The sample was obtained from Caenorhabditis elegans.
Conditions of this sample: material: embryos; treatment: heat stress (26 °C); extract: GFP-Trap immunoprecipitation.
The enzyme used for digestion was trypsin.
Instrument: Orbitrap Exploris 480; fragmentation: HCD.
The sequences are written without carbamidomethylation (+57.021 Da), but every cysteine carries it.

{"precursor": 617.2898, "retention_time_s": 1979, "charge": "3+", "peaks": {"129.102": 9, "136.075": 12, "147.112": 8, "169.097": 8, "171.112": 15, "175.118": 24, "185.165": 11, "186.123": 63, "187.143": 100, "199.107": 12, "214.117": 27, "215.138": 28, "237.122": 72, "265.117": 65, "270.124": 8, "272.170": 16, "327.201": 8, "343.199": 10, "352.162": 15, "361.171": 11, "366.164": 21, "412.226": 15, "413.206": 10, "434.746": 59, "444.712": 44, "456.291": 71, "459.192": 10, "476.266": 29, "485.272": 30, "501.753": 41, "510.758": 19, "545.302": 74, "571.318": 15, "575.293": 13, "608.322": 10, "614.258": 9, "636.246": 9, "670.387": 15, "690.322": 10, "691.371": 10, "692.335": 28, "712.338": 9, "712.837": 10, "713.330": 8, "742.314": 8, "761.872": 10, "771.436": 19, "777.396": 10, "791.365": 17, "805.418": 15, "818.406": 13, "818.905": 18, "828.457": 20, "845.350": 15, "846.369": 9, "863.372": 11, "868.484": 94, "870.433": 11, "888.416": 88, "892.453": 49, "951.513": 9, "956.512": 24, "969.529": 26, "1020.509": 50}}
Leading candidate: QWSM(+15.99)SINVPTDYHQK 0.99
PTMs: oxidation on M4
Elemental formula: C81H120N22O26S
Theoretical neutral mass: 1848.8465 Da
Mass error: +0.6 ppm
Matched intensity: 16%
Observed mass: 1848.848 Da
Ion assignments: y1 +K at 147.112 | y3 +HQ at 412.226 | y4 +Y at 575.293 | y5 +D at 690.322 | y6 +T at 791.365 | y7 +P at 888.416 | y7^2 at 444.712 | b5 at 636.246 | b7 +IN at 863.372 | y1-18 at 129.102 | b7-18 at 845.350 | immonium Y at 136.075